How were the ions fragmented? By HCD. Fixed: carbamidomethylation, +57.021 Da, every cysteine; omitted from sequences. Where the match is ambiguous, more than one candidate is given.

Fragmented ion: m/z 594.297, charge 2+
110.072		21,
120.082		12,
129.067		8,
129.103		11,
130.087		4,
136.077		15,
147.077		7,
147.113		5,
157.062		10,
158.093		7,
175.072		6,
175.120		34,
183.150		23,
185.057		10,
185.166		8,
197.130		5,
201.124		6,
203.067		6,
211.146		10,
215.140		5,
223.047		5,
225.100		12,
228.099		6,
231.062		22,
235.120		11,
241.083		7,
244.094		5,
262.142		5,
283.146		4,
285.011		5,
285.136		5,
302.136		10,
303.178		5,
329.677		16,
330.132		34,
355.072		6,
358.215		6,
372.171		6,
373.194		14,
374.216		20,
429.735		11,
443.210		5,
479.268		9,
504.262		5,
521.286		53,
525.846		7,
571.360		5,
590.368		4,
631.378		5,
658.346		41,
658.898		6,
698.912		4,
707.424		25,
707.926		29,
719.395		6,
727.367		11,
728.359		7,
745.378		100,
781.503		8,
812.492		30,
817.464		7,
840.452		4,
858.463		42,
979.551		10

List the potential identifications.
  DDVLSHFAQR | 99%

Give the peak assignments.
110.07	imm(H)
120.08	imm(F)
158.09	y1-NH3
175.12	y1
201.12	LS internal
203.07	a2
225.10	SH internal
231.06	b2
285.14	HF internal
302.14	a3
303.18	y2
329.68	y5^2+
330.13	b3
372.17	SHF internal
373.19	y6^2+
374.22	y3
429.74	y7^2+
443.21	SHFA internal
479.27	y8^2+
504.26	y4-NH3
521.29	y4
658.35	y5
727.37	y6-H2O
745.38	y6
840.45	y7-H2O
858.46	y7